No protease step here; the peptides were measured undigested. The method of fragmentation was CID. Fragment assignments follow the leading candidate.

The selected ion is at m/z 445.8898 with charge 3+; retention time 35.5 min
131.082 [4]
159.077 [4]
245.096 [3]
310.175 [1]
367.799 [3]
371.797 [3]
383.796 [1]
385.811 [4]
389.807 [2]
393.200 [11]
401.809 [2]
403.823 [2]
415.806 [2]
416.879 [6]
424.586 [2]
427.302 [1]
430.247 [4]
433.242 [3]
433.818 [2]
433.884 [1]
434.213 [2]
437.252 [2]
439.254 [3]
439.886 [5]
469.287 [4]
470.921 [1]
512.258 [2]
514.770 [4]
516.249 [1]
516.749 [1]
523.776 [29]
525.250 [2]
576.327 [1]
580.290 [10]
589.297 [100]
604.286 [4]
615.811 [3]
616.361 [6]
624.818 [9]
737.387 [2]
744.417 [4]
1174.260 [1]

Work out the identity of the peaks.
310.175 is y(2); 512.258 is y(4); 523.776 is y(8)++; 589.297 is y(9)++; 393.200 is y(9)+++; 624.818 is y(10)++; 416.879 is y(10)+++; 159.077 is b(2); 433.242 is y(7)-H2O++; 514.770 is y(8)-H2O++; 580.290 is y(9)-H2O++; 615.811 is y(10)-H2O++; 131.082 is a(2); 439.886 is precursor-H2O+++

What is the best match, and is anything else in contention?
SAMYSRKAMYK
Estimated probability: 0.99